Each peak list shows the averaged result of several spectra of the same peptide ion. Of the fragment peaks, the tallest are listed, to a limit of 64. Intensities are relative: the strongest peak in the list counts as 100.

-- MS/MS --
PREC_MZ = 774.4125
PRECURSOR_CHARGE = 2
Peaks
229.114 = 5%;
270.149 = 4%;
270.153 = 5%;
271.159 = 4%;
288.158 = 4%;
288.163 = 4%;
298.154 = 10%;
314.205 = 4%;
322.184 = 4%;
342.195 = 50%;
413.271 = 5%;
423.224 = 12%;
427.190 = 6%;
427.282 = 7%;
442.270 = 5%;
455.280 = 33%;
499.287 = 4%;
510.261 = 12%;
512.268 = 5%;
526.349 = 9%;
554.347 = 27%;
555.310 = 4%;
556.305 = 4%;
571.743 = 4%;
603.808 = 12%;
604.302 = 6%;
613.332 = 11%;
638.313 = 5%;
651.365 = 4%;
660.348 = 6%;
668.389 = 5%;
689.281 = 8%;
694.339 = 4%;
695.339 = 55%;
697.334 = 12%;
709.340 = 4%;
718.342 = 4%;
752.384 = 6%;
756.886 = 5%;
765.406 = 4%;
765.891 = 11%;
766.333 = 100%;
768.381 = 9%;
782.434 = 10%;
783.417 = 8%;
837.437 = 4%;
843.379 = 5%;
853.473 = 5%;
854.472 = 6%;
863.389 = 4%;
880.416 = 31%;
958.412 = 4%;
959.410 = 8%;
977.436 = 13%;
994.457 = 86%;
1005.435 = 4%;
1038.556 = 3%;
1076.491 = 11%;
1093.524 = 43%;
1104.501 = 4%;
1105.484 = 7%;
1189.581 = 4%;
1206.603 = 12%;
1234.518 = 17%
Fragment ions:
m/z 229.114: b2+
m/z 314.205: a3+
m/z 322.184: y2+
m/z 342.195: b3+
m/z 423.224: y3+
m/z 427.282: a4+
m/z 455.280: b4+
m/z 510.261: y4+
m/z 526.349: a5+
m/z 554.347: b5+
m/z 603.808: y11++
m/z 604.302: y11++ M+1
m/z 638.313: y5+
m/z 651.365: b6-NH3+
m/z 660.348: y12++
m/z 668.389: b6+
m/z 695.339: y6+
m/z 709.340: y13-NH3++
m/z 765.406: parent-H2O++
m/z 765.891: parent-NH3++
m/z 782.434: b7+
m/z 853.473: b8+
m/z 863.389: y8-NH3+
m/z 880.416: y8+
m/z 977.436: y9-NH3+
m/z 994.457: y9+
m/z 1038.556: b10+
m/z 1076.491: y10-NH3+
m/z 1093.524: y10+
m/z 1189.581: y11-NH3+
m/z 1206.603: y11+
Top hit: LDILVNNAGQSTFR [99%]
Formula: C67H110N20O22
Calculated monoisotopic mass: 1546.8104 Da
Explained intensity: 63%

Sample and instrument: The biological source of the sample is Zea mays. The method of fragmentation was CID.